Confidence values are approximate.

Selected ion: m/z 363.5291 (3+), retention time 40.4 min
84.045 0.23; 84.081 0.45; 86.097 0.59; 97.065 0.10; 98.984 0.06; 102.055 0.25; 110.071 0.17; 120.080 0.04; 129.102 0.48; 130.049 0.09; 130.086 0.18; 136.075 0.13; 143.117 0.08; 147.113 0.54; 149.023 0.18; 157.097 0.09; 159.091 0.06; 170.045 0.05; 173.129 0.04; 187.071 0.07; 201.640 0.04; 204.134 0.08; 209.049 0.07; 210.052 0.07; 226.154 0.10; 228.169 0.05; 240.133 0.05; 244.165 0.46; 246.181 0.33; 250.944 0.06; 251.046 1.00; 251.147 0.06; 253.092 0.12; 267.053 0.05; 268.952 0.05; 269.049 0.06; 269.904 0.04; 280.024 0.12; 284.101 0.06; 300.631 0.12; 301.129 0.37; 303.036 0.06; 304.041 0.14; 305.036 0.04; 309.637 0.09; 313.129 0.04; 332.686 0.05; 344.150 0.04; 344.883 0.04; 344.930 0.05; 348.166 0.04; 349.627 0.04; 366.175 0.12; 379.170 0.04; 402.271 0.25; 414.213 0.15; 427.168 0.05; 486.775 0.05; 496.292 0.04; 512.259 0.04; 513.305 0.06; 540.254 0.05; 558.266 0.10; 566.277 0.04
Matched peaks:
mz,ion
147.113,y1 +K
246.181,y2 +V
173.129,y3^2 +V
402.271,y4 +G
201.640,y4^2
301.129,b2 +YH
414.213,b3 +L
558.266,b5 +SG
129.102,y1-H2O
130.086,y1-NH3
228.169,y2-H2O
513.305,y5-H2O
540.254,b5-H2O
84.045,E-H2O immonium
84.081,K-NH3 immonium
86.097,L/I immonium
102.055,E immonium
110.071,H immonium
136.075,Y immonium
Possible identities:
1) YHLSGEGVVK (0.99)
Mods: none
Mass error: -0.7 ppm
Explained intensity: 50%
Cleavages seen: 7 of 9
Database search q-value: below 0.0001
Species: Bacillus atrophaeus

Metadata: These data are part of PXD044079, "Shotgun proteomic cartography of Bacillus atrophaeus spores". The origin of the sample is Bacillus atrophaeus ATCC 9372. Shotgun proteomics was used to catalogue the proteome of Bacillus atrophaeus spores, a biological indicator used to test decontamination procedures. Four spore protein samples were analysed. Recorded for this sample: strain: ATCC 9372; material: spores; extract: SDS-PAGE single band, trypsin digest. The peptides result from digestion with trypsin. The instrument was Q Exactive HF.